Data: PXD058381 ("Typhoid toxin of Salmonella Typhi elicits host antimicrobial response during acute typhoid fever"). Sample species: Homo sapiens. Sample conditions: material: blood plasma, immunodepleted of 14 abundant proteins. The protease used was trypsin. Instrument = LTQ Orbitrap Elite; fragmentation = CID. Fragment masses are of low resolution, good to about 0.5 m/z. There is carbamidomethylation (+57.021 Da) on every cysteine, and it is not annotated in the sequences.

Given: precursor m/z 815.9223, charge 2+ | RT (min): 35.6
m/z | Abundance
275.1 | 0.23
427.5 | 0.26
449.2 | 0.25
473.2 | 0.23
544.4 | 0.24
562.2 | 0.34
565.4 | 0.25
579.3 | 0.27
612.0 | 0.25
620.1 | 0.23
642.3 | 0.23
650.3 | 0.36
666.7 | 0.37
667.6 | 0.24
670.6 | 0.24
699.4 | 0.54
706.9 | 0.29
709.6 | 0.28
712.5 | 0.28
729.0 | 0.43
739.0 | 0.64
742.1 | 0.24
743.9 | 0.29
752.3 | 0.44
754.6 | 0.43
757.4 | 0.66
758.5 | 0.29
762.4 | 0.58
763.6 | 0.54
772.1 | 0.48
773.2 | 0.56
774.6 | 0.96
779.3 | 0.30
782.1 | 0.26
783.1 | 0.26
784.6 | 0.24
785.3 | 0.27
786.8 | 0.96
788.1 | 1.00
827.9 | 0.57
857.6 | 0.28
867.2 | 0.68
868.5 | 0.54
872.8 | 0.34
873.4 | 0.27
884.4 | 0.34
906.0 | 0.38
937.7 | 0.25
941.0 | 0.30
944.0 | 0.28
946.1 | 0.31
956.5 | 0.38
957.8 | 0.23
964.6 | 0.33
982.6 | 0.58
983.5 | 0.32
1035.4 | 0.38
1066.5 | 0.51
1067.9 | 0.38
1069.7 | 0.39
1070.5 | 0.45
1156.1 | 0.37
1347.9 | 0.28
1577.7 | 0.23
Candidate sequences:
  TLYALSHAVNNYHK - 99%
Mods: none; Formula: C74H111N21O21; Monoisotopic mass: 1629.8263 Da; Matched intensity: 18%; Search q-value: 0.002; Source protein: Apolipoprotein B-100 (APOB, P04114); Location: 441-454; Organism: Homo sapiens; Precursor neutral mass: 1629.830 Da; Cleavage: one end was not made by the enzyme; Residues the ladder does not order: T1-A4, H7-A8, N11-Y12, H13-K14
Ion assignments:
  774.6 y6
  982.6 y8
  1070.5 b10
  1069.7 y9
  956.5 b9
  562.2 b5
  983.5 y8 13C
  1347.9 b12
  857.6 b8
  449.2 b4
  544.4 b5-H2O or y4-NH3